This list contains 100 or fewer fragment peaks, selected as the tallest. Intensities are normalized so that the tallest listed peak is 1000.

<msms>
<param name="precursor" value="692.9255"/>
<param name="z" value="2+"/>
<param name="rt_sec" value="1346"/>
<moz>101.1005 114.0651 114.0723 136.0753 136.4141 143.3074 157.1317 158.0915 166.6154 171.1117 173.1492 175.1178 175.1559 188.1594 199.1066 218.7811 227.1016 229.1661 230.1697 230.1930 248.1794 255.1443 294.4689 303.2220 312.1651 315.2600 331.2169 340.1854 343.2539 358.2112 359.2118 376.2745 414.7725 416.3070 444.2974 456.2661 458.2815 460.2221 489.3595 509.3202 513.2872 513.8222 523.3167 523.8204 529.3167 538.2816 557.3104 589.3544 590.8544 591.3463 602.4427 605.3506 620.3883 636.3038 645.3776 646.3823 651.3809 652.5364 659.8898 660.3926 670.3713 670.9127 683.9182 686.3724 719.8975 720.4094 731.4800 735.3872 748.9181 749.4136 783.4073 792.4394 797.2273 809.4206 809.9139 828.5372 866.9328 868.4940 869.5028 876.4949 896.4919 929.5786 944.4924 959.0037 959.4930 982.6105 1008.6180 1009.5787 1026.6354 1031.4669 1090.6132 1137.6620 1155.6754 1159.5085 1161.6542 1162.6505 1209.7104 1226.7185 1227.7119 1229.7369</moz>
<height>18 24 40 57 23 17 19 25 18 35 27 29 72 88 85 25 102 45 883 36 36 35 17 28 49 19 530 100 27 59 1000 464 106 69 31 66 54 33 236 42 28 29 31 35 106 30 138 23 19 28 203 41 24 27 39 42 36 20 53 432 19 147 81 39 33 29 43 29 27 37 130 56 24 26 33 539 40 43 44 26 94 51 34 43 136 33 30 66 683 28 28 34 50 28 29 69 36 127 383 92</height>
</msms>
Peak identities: 376.2745 y1 +K[TMT6plex]; 489.3595 y2 +L; 602.4427 y3 +I; 731.4800 y4 +E; 828.5372 y5 +P; 414.7725 y5++; 929.5786 y6 +T; 1026.6354 y7 +P; 513.8222 y7++; 359.2118 b1 +[TMT6plex]-E; 456.2661 b2 +P; 557.3104 b3 +T; 783.4073 b5 +PE; 896.4919 b6 +I; 1009.5787 b7 +L; 1008.6180 y7-H2O; 331.2169 a1; 529.3167 a3; 868.4940 a6; 683.9182 prec-H2O++; 171.1117 internal-PT-CO; 199.1066 internal-PT; 227.1016 internal-PE; 340.1854 internal-PEI; 538.2816 internal-PTPEI; 230.1697 cleaved tag; 869.5028 a6 iso1
Proposed peptide: [TMT6plex]-EPTPEILK[TMT6plex] - 99%
Theoretical neutral mass: 1383.8379 Da
Intensity explained: 62%
From protein: Cathepsin D (CTSD, Q05744)
Organism: Gallus gallus
Cleavage: one end was not made by the enzyme
Residues whose order the peaks leave open: none

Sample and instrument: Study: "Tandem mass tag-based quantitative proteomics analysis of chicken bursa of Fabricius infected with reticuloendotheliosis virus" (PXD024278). Organism of origin: Gallus gallus. Enzyme used for proteolysis: trypsin. MS instrument: Q Exactive Plus | fragmentation: HCD.